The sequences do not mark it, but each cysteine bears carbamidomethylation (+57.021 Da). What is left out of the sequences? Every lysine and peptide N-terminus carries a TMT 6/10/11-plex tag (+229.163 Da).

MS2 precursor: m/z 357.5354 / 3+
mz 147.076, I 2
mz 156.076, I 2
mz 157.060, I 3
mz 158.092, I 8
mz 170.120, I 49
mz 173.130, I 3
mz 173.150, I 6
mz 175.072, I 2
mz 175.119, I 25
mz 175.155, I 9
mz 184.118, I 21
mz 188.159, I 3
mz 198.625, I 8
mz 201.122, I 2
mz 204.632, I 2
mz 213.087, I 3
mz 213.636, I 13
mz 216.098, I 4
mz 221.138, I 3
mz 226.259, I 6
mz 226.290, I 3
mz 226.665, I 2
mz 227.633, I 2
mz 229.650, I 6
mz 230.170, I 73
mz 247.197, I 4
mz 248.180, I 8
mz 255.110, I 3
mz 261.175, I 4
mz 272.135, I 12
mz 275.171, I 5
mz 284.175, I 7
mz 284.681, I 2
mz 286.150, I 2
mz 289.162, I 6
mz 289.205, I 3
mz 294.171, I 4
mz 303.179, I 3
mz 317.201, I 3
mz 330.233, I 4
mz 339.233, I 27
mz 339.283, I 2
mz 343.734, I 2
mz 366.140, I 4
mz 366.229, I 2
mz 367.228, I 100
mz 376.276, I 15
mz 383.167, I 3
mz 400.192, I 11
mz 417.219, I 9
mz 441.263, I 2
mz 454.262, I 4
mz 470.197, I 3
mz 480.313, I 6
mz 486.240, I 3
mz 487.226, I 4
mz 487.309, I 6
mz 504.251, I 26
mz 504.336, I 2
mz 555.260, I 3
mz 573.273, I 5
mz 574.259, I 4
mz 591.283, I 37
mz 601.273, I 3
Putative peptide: HLSSQNR
How sure: very high
PTMs: only the fixed ones | Theoretical neutral mass: 1069.5831 Da | Error: +1.1 ppm | Matched intensity: 66% | Bonds covered: 6 of 6 | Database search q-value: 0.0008 | Protein's organism: Homo sapiens | Neutral mass: 1069.584 Da
Fragment assignments: 147.076 -> internal-SS-CO | 157.060 -> internal-SS-H2O | 158.092 -> y1-NH3 | 173.130 -> internal-LS-CO | 175.072 -> internal-SS | 175.119 -> y1 | 184.118 -> b1++ | 201.122 -> internal-LS | 216.098 -> internal-SQ | 230.170 -> intact tag | 272.135 -> y2-NH3 | 275.171 -> b3-H2O++ | 284.175 -> b3++ | 289.162 -> y2 | 339.233 -> a1 | 367.228 -> b1 | 400.192 -> y3-NH3 | 417.219 -> y3 | 480.313 -> b2 | 486.240 -> y4-H2O | 487.226 -> y4-NH3 | 504.251 -> y4 | 573.273 -> y5-H2O | 574.259 -> y5-NH3 | 591.283 -> y5

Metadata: The sample comes from Homo sapiens. The sample: strain: SaOS-2; material: osteosarcoma cells; tmt mix: MST4 overexpression and empty vector control, three replicates each. The peptides come from proteins digested with trypsin. For these measurements the instrument was Orbitrap Fusion and fragmentation was done by HCD.